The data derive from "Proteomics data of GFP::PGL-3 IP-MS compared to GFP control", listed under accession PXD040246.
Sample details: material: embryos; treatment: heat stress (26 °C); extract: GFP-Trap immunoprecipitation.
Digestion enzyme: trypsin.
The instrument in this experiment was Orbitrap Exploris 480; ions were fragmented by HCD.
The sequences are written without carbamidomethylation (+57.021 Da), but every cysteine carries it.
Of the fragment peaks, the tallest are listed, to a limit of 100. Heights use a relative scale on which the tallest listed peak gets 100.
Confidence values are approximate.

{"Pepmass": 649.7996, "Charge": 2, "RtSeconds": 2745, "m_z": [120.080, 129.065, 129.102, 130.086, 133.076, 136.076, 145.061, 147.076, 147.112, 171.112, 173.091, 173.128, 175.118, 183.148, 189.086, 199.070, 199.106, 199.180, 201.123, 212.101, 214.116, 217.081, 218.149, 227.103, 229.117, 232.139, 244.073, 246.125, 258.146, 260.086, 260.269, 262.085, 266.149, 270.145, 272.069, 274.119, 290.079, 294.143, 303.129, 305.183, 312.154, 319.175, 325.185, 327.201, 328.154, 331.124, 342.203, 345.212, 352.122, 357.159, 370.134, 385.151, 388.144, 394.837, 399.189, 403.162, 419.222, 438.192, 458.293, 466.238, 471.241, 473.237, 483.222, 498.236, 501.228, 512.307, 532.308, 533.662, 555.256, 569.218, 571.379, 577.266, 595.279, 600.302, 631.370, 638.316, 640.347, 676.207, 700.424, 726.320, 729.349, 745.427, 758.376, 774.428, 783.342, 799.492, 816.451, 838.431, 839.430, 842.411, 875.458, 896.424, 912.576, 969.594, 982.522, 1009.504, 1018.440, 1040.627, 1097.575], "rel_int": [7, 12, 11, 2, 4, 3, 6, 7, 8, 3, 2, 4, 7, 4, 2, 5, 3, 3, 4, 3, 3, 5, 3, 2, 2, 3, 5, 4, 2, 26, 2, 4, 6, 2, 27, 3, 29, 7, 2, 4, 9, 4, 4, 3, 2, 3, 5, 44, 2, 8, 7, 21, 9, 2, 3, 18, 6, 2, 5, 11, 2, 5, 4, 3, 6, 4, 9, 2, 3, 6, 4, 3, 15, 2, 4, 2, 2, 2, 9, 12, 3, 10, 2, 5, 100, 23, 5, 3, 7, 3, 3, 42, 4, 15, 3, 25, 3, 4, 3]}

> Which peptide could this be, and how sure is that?
ECLLGMEFSGR, 99%

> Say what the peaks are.
y(7) at 783.342, y(8) at 896.424, b(2) at 290.079, b(2)-18 at 272.069, y(9) at 1009.504, b(3)-18 at 385.151, b(3) at 403.162, y(5) at 595.279, y(6) at 726.320, y(4) at 466.238, Imm-F at 120.080, y(1) at 175.118, int(SG) at 145.061, a(2) at 262.085, y(3) at 319.175, int(CL-28) at 246.125, y(2) at 232.139, b(5)-18 at 555.256, int(CL) at 274.119, b(4)-18 at 498.236, y(5)-18 at 577.266, int(LG) at 171.112

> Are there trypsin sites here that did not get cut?
Zero.

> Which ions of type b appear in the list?
b2 and b3.

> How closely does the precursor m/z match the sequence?
The error is +4.0 ppm, given a calculated m/z of 649.7970.